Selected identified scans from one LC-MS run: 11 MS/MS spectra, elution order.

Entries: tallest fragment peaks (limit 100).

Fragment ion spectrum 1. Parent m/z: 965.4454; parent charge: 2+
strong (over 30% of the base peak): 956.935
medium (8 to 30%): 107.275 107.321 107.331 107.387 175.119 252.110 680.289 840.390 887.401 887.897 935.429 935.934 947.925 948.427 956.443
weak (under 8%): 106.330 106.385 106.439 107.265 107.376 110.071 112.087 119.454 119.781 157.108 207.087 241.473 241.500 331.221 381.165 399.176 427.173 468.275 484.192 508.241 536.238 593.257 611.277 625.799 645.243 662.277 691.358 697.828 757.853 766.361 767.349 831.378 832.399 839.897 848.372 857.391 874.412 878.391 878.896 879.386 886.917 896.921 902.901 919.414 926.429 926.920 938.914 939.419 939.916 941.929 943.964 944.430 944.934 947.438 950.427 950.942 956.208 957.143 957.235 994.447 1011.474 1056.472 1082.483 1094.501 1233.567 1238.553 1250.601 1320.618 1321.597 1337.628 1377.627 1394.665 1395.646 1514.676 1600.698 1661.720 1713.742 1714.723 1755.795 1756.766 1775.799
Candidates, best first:
1) HNFHGSPAAHGSMMHRR (prob. 99%)
Elemental formula: C80H120N32O21S2
Share of listed intensity explained: 56%
Identified fragments: 110.071 Imm-H, 112.087 Imm-R-NH3, 157.108 y1-H2O, 175.119 y1, 252.110 b2, 331.221 y2, 381.165 b3-H2O, 399.176 b3, 468.275 y3, 508.241 a4, 536.238 b4, 593.257 b5, 625.799 y11^2, 662.277 b6-H2O, 680.289 b6, 697.828 y13^2, 757.853 y14-NH3^2, 766.361 y14^2, 831.378 y15-NH3^2, 839.897 y15^2, 848.372 b8, 857.391 y7-NH3, 874.412 y7, 878.391 b16^2, 878.896 b16^2 isotope, 887.897 y16-H2O^2, 896.921 y16^2, 919.414 b9, 956.443 precursor-H2O^2, 956.935 precursor-NH3^2, 994.447 y8-NH3, 1011.474 y8, 1056.472 b10, 1233.567 y11-NH3, 1250.601 y11, 1320.618 y12-NH3, 1337.628 y12, 1377.627 y13-NH3, 1394.665 y13, 1514.676 y14-NH3, 1755.795 b16, 1775.799 y16-NH3

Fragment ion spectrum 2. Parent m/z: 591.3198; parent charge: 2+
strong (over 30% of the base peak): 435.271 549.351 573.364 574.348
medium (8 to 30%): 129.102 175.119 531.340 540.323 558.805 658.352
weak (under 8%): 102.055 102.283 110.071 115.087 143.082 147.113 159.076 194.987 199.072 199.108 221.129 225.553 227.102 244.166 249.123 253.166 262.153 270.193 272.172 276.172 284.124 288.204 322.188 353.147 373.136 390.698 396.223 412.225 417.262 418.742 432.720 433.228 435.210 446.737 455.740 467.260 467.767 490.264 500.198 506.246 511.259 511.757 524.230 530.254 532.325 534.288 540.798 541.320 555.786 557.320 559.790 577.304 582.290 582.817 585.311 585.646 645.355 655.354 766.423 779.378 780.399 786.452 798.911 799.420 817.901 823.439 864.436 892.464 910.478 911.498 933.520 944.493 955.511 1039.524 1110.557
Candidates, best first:
1) TFFKKEEPR (prob. 90%)
Elemental formula: C55H84N14O15
Share of listed intensity explained: 14%
Identified fragments: 102.055 Imm-E, 175.119 y1, 221.129 a2, 249.123 b2, 272.172 y2, 446.737 b7-H2O^2, 455.740 b7^2, 467.260 y7^2, 530.254 y4, 540.798 y8^2, 582.817 precursor-NH3^2, 658.352 y5, 786.452 y6, 892.464 b7-H2O, 910.478 b7, 933.520 y7

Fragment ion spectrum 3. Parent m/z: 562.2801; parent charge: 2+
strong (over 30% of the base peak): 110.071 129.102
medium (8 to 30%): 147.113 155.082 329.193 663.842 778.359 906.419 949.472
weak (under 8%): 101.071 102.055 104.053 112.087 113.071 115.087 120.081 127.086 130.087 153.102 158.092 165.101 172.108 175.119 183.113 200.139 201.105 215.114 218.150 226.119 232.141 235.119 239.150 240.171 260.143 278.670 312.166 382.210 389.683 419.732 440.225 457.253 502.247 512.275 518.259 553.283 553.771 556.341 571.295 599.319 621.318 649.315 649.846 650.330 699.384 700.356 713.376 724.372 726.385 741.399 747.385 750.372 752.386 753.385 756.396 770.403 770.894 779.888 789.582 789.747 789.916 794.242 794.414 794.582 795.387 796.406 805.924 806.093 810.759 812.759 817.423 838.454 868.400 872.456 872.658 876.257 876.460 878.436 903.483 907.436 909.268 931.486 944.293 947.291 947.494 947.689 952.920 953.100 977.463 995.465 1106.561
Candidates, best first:
1) VRDMFEQAK (prob. 90%)
Elemental formula: C48H78N14O15S
Share of listed intensity explained: 34%
Identified fragments: 101.071 Imm-Q, 102.055 Imm-E, 104.053 Imm-M, 112.087 Imm-R-NH3, 120.081 Imm-F, 129.102 y1-H2O, 130.087 y1-NH3, 147.113 y1, 200.139 y2-H2O, 218.150 y2, 239.150 b2-NH3, 389.683 b6^2, 502.247 b4, 553.283 precursor-H2O^2, 553.771 precursor-NH3^2, 621.318 a5, 649.315 b5, 778.359 b6, 906.419 b7, 977.463 b8

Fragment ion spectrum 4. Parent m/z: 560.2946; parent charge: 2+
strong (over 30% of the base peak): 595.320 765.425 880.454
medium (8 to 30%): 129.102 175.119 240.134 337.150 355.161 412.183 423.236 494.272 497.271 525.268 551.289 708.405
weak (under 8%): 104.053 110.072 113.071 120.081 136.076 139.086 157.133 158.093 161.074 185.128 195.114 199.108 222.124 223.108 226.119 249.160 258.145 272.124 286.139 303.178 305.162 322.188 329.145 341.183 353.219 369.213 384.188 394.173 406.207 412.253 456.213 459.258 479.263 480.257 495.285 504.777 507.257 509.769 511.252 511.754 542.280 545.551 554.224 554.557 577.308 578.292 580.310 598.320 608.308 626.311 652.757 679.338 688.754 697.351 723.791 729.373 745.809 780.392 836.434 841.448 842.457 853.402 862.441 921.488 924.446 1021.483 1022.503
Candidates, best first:
1) (pyro)-QKDGITATFR (prob. 99%)
Elemental formula: C49H78N14O16
Share of listed intensity explained: 77%
Identified fragments: 120.081 Imm-F, 158.093 y1-NH3, 175.119 y1, 222.124 b2-H2O, 223.108 b2-NH3, 240.134 b2, 286.139 int(DGI), 305.162 y2-NH3, 322.188 y2, 337.150 b3-H2O, 355.161 b3, 384.188 a4, 394.173 b4-H2O, 406.207 y3-NH3, 412.183 b4, 423.236 y3, 494.272 y4, 497.271 a5, 504.777 y9^2, 507.257 b5-H2O, 525.268 b5, 551.289 precursor-H2O^2, 577.308 y5-H2O, 578.292 y5-NH3, 595.320 y5, 598.320 a6, 608.308 b6-H2O, 626.311 b6, 679.338 b7-H2O, 697.351 b7, 708.405 y6, 765.425 y7, 780.392 b8-H2O, 862.441 y8-H2O, 880.454 y8

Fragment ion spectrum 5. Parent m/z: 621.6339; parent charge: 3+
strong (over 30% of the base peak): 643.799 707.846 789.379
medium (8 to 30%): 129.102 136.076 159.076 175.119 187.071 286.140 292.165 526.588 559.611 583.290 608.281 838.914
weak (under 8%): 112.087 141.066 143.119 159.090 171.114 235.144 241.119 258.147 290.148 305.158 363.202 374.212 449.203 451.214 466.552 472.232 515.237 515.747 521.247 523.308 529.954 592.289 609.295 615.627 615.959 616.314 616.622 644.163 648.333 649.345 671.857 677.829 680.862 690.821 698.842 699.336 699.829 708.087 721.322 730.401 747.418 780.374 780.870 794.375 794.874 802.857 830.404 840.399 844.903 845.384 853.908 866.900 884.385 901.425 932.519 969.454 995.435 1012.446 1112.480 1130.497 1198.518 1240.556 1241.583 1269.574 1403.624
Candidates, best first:
1) DAVYKAWQYEYRDR (prob. 99%)
Elemental formula: C85H119N23O25
Share of listed intensity explained: 83%
Identified fragments: 112.087 Imm-R-NH3, 136.076 Imm-Y, 143.119 int(AV-CO), 159.076 a2, 159.090 Imm-W, 171.114 int(AV), 175.119 y1, 187.071 b2, 258.147 a3, 286.140 b3, 290.148 y2, 292.165 int(YK), 305.158 y4^2, 363.202 int(YKA), 449.203 b4, 451.214 y6^2, 515.237 y7^2, 526.588 y11^3, 559.611 y12^3, 583.290 y13^3, 592.289 y4-NH3, 608.281 y8^2, 615.627 precursor-H2O^3, 615.959 precursor-NH3^3, 643.799 y9^2, 648.333 b6, 698.842 y10-H2O^2, 699.336 y10-NH3^2, 707.846 y10^2, 721.322 y5-NH3, 780.374 y11-H2O^2, 780.870 y11-NH3^2, 789.379 y11^2, 830.404 y12-NH3^2, 838.914 y12^2, 884.385 y6-NH3, 901.425 y6, 1012.446 y7-NH3, 1198.518 y8-NH3, 1269.574 y9-NH3

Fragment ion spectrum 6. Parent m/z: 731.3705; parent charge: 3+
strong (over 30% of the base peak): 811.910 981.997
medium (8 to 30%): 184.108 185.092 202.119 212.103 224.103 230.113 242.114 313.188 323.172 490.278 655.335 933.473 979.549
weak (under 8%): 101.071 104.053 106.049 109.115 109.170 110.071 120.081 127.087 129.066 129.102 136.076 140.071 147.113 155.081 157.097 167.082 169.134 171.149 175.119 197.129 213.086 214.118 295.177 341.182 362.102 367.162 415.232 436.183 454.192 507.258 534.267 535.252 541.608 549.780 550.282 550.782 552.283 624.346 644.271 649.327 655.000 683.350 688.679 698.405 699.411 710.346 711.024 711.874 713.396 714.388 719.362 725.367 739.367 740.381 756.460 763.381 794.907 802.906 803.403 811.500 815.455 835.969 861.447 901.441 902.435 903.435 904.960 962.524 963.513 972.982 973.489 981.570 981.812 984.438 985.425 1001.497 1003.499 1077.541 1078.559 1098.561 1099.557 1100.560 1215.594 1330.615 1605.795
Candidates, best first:
1) QTPGSVPCGTAVDFPRYQLR (prob. 90%)
Elemental formula: C96H150N28O29S
Share of listed intensity explained: 66%
Identified fragments: 101.071 a1, 120.081 Imm-F, 127.087 int(PG-CO), 136.076 Imm-Y, 155.081 int(PG), 169.134 int(VP-CO), 175.119 y1, 197.129 int(VP), 202.119 a2, 212.103 b2-H2O, 213.086 b2-NH3, 224.103 int(PGS-H2O), 230.113 b2, 242.114 int(PGS), 341.182 int(PGSV), 367.162 b4-NH3, 454.192 b5-NH3, 490.278 y7^2, 552.283 b6-H2O, 649.327 b7-H2O, 655.000 y18^3, 655.335 y18^3 isotope, 688.679 y19^3, 711.874 y12^2, 725.367 precursor-H2O^3, 763.381 y13^2, 802.906 y14-H2O^2, 803.403 y14-NH3^2, 811.910 y14^2, 815.455 y6-NH3, 861.447 y15^2, 904.960 y16^2, 933.473 y17^2, 962.524 y7-NH3, 973.489 y18-NH3^2, 979.549 y7, 981.997 y18^2, 1077.541 y8-NH3, 1605.795 y14-NH3

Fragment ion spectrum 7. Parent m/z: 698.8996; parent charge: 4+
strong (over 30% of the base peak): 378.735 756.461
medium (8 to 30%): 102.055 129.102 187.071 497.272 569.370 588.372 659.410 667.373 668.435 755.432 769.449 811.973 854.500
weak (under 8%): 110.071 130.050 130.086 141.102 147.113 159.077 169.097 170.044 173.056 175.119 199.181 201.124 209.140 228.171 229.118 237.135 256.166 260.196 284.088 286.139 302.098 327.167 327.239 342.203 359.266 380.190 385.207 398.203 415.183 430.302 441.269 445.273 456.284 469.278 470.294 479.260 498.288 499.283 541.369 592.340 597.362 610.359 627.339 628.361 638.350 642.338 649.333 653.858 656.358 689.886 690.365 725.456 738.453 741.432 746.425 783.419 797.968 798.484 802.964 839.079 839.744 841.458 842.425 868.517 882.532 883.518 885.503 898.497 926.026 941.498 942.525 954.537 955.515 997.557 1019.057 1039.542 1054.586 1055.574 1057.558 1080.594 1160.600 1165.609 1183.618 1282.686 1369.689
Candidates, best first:
1) VKVEIVGEPEKTSLLLDGEPAGTAVLK (prob. 99%)
Elemental formula: C125H214N30O41
Share of listed intensity explained: 75%
Identified fragments: 102.055 Imm-E, 129.102 y1-H2O, 130.086 y1-NH3, 141.102 int(PA-CO), 147.113 y1, 159.077 int(GT), 169.097 int(PA), 173.056 int(DG), 187.071 int(GE), 201.124 int(SL), 228.171 b2, 229.118 int(VE), 260.196 y2, 284.088 int(DGE-H2O), 286.139 int(VGE), 302.098 int(DGE), 327.167 int(PAGT), 327.239 b3, 342.203 int(VEI), 359.266 y3, 378.735 y8^2, 398.203 int(PAGTA), 415.183 int(LDGE), 430.302 y4, 441.269 int(VEIV), 456.284 b4, 497.272 int(PAGTAV), 541.369 a5, 569.370 b5, 588.372 y6, 656.358 int(PEKTSL), 659.410 y7, 668.435 b6, 689.886 b13-H2O^2, 725.456 b7, 738.453 y8-H2O, 746.425 b14-H2O^2, 755.432 b14^2, 756.461 y8, 802.964 b15-H2O^2, 811.973 b15^2, 854.500 b8, 868.517 b16^2, 885.503 y9, 898.497 y26^3, 926.026 b17^2, 942.525 y10, 954.537 b18^2, 1019.057 b19^2, 1039.542 y11-H2O, 1057.558 y11, 1080.594 b10

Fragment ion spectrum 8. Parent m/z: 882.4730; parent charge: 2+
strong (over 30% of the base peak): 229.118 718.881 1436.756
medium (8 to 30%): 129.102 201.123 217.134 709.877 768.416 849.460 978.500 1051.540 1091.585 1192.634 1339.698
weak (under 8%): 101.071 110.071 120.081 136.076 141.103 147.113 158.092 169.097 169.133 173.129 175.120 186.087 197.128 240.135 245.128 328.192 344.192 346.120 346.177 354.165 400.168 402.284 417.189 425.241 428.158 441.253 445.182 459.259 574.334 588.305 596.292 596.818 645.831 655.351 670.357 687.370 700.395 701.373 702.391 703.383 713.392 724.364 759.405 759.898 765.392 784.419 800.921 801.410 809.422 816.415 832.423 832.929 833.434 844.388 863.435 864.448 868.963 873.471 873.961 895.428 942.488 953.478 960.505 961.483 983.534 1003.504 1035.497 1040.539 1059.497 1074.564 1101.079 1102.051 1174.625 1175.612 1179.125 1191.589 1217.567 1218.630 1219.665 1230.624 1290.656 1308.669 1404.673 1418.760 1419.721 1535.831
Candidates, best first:
1) VEVPFTLEFQGDRVK (prob. 99%)
Elemental formula: C81H126N20O24
Share of listed intensity explained: 75%
Identified fragments: 101.071 Imm-Q, 120.081 Imm-F, 129.102 y1-H2O, 147.113 y1, 158.092 int(QG-CO), 169.133 int(VP-CO), 186.087 int(QG), 197.128 int(VP), 201.123 a2, 217.134 int(PF-CO), 229.118 b2, 245.128 int(PF), 328.192 b3, 346.177 int(PFT), 402.284 y3, 425.241 b4, 459.259 int(PFTL), 574.334 y5, 588.305 y10-NH3^2, 596.818 y10^2, 655.351 b6-H2O, 670.357 y11^2, 702.391 y6, 709.877 y12-H2O^2, 718.881 y12^2, 759.405 y13-H2O^2, 768.416 y13^2, 809.422 b14^2, 832.423 y7-NH3, 832.929 y14^2, 833.434 y14^2 isotope, 849.460 y7, 873.471 precursor-H2O^2, 873.961 precursor-NH3^2, 961.483 y8-NH3, 978.500 y8, 1074.564 y9-NH3, 1091.585 y9, 1174.625 y10-H2O, 1175.612 y10-NH3, 1192.634 y10, 1339.698 y11, 1418.760 y12-H2O, 1419.721 y12-NH3, 1436.756 y12, 1535.831 y13

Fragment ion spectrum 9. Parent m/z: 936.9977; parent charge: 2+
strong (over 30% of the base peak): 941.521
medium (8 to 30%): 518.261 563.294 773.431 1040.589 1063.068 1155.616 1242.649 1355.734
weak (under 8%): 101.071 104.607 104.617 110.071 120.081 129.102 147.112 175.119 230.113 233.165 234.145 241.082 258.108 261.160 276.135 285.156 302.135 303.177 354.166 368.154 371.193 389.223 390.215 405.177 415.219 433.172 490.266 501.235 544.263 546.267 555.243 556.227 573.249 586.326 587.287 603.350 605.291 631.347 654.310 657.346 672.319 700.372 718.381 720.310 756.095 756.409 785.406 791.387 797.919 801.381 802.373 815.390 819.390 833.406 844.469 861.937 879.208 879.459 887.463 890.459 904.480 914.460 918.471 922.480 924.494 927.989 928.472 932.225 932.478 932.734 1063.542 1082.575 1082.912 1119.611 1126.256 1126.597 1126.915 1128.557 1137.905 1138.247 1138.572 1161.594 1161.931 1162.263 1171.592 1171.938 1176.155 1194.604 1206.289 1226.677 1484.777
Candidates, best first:
1) LFQEISDVPAPLPYQR (prob. 99%)
Elemental formula: C87H133N21O25
Share of listed intensity explained: 73%
Identified fragments: 101.071 Imm-Q, 120.081 Imm-F, 175.119 y1, 230.113 int(QE-CO), 233.165 a2, 258.108 int(QE), 261.160 b2, 276.135 int(FQ), 302.135 int(SDV), 303.177 y2, 371.193 int(QEI), 389.223 b3, 405.177 int(FQE), 415.219 int(ISDV), 490.266 a4, 501.235 b4-NH3, 518.261 b4, 546.267 y4-NH3, 563.294 y4, 603.350 a5, 631.347 b5, 700.372 b6-H2O, 718.381 b6, 756.409 y6-NH3, 773.431 y6, 797.919 y14-H2O^2, 815.390 b7-H2O, 833.406 b7, 844.469 y7, 904.480 a8, 914.460 b8-H2O, 924.494 y8-NH3, 927.989 precursor-H2O^2, 932.478 b8, 941.521 y8, 1040.589 y9, 1155.616 y10, 1242.649 y11, 1355.734 y12, 1484.777 y13

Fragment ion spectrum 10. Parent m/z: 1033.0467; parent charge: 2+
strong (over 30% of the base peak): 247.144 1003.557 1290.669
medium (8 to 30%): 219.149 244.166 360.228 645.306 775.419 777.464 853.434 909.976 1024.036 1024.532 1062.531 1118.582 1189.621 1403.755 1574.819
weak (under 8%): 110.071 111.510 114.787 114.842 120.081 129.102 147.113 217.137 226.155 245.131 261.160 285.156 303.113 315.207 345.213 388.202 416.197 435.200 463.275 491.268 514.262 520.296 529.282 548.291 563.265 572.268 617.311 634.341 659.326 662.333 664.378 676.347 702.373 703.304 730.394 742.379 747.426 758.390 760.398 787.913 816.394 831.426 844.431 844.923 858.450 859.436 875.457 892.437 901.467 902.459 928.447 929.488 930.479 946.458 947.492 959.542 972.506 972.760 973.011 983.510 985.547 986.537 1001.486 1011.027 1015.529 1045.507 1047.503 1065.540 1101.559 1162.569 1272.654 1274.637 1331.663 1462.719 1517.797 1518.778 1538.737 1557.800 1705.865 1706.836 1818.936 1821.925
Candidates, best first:
1) VFLMGNLTADPELRYTPK (prob. 99%)
Elemental formula: C94H149N23O27S
Share of listed intensity explained: 84%
Identified fragments: 120.081 Imm-F, 129.102 y1-H2O, 147.113 y1, 217.137 int(LM-CO), 219.149 a2, 226.155 y2-H2O, 244.166 y2, 245.131 int(LM), 247.144 b2, 261.160 int(FL), 285.156 int(GNL), 303.113 int(MGN), 345.213 y3, 360.228 b3, 416.197 int(LMGN), 463.275 a4, 491.268 b4, 520.296 a5, 548.291 b5, 634.341 a6, 645.306 b6-NH3, 662.333 b6, 664.378 y5, 747.426 a7, 758.390 b7-NH3, 760.398 int(PELRYT), 775.419 b7, 777.464 y6, 787.913 y14^2, 844.431 y15-H2O^2, 844.923 y15-NH3^2, 853.434 y15^2, 858.450 b8-H2O, 859.436 b8-NH3, 901.467 y16-NH3^2, 902.459 b16-H2O^2, 909.976 y16^2, 929.488 b9-H2O, 930.479 b9-NH3, 983.510 y17^2, 985.547 y8-H2O, 986.537 y8-NH3, 1003.557 y8, 1024.036 precursor-H2O^2, 1024.532 precursor-NH3^2, 1045.507 b10-NH3, 1062.531 b10, 1101.559 y9-NH3, 1118.582 y9, 1189.621 y10, 1272.654 y11-H2O, 1290.669 y11, 1403.755 y12, 1517.797 y13, 1557.800 b14, 1574.819 y14, 1705.865 y15, 1818.936 y16, 1821.925 b16

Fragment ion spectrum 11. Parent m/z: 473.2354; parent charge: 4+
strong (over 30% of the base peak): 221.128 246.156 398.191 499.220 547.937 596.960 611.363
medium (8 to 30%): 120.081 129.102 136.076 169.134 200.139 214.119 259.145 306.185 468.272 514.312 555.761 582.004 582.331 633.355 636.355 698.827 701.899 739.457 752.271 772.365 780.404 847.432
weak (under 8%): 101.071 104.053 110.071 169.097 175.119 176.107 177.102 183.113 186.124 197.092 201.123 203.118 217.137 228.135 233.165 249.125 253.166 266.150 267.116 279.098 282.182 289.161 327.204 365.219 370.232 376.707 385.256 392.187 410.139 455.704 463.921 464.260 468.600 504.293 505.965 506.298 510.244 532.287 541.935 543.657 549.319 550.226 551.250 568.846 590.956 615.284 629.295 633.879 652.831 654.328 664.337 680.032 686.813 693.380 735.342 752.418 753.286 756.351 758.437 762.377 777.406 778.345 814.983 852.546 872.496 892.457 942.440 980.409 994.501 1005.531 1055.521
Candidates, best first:
1) TFLRDFLSDYDRDAR (prob. 99%)
Elemental formula: C83H124N24O27
Share of listed intensity explained: 51%
Identified fragments: 120.081 Imm-F, 136.076 Imm-Y, 175.119 y1, 183.113 int(LS-H2O), 201.123 int(LS), 221.128 a2, 246.156 y2, 249.125 b2, 259.145 y4^2, 279.098 int(DY), 398.191 y6^2, 455.704 y7^2, 499.220 y8^2, 510.244 y12^3, 532.287 int(FLRD), 547.937 y13^3, 550.226 int(DYDR), 555.761 y9^2, 596.960 y14^3, 615.284 y5-NH3, 629.295 y10^2, 686.813 y11^2, 756.351 y12-NH3^2, 778.345 y6-NH3, 780.404 b6, 980.409 y8-NH3
Probably co-isolated: VNLMYDILHEGNIIKPPKGGR (5+, m/z 473.66): 214.119 b2, 289.161 y3, 327.204 b3, 514.312 y5, 611.363 y6, 739.457 y7, 852.546 y8

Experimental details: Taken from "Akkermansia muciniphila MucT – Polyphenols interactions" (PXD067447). Material from Akkermansia muciniphila ATCC BAA-835 was analysed. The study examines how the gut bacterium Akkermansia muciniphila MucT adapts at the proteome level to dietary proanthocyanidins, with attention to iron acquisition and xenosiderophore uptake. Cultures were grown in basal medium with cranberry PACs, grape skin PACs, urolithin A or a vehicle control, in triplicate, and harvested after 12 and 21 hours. Digestion was done with trypsin. MS instrument: Orbitrap Exploris 480 | fragmentation: HCD.